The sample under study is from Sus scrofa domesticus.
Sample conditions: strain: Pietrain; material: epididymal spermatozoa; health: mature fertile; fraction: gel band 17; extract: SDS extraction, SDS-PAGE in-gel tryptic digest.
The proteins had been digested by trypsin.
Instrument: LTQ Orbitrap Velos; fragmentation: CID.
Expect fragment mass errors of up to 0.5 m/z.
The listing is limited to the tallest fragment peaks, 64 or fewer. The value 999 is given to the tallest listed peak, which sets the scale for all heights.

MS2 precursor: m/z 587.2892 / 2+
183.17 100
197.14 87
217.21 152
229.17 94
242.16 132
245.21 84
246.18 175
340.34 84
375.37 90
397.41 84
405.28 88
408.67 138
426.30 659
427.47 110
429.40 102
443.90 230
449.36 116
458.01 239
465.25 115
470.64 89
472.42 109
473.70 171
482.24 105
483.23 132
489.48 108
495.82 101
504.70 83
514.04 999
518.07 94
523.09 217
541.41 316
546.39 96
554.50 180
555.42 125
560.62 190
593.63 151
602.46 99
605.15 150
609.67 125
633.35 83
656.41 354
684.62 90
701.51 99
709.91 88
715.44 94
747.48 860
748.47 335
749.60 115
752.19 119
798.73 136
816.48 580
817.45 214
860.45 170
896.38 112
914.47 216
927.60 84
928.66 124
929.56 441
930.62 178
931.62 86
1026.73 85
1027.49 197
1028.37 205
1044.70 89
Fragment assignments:
y9++ 514.04
y7 816.48
y8 929.56
y6 656.41
y5 541.41
b8 914.47
y7 M+1 817.45
b9 1027.49
y8 M+1 930.62
a2 217.21
b8-H2O 896.38
y9 1026.73
b2 245.21
y3 397.41
b3-H2O 340.34
b5 633.35
Sequence: FPLC(cam)DGSHIK - confident
Share of listed intensity explained: 36%
Backbone bonds with an ion: 8 of 9